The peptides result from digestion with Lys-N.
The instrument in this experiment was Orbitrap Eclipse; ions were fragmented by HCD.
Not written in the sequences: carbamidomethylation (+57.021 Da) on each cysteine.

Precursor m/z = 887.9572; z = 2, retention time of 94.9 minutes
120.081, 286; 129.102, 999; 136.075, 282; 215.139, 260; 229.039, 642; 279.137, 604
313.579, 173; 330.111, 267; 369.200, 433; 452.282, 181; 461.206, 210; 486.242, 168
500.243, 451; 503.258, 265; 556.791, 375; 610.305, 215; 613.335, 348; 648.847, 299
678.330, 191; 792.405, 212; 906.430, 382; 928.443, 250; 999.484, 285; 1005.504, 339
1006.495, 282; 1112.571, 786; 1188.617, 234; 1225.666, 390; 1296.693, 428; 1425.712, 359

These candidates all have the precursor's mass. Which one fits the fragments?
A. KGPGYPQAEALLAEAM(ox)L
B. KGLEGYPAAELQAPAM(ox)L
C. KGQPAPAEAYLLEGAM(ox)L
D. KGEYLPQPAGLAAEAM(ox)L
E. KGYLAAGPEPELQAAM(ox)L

Answer: A
A count of matched b and y ions gives 12 for A, 2 for B, 2 for C, 6 for D and 2 for E.

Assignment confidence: 0.99
Annotation: 1112.571 b11, 279.137 y2, 500.243 b10^2+, 1296.693 b13, 1225.666 b12, 556.791 b11^2+, 1425.712 b14, 613.335 b12^2+, 648.847 b13^2+, 999.484 b10, 136.075 Imm-Y, 503.258 b5, 215.139 y2-CH4SO, 928.443 b9, 461.206 y4-H2O, 486.242 b5-NH3